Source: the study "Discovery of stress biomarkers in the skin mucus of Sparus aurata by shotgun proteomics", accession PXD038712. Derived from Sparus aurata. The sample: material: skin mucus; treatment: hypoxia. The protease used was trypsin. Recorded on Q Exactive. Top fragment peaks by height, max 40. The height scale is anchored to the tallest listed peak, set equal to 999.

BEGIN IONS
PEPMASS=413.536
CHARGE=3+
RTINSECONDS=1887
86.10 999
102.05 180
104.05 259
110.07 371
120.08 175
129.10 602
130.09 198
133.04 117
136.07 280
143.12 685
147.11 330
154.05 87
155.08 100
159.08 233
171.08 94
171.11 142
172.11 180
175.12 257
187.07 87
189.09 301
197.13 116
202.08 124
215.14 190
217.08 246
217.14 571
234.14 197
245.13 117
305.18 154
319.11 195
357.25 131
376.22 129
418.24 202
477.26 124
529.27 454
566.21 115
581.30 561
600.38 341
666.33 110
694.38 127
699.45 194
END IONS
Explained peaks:
| m/z | ion |
|---|---|
| 175.12 | y_1 +R |
| 529.27 | y_4 +PQE |
| 666.33 | y_5 +H |
| 171.11 | b_2 +GL |
| 143.12 | a_2 |
| 86.10 | immonium L/I |
| 102.05 | immonium E |
| 110.07 | immonium H |
| 133.04 | immonium C(cam) |
Candidate: GLEIC(cam)HPQER 0.90
Modifications: carbamidomethylation on C5
Molecular formula: C51H83N17O17S
Calculated mass: 1237.5874 Da
Bond coverage: 4 of 9
From protein: Acyl-CoA thioesterase 9, tandem duplicate 1 (ACOT9, A0A671XFC5)
Location: 301-310
Protein's organism: Sparus aurata
Order taken from the database: G1-L2, E3-C5, P7-E9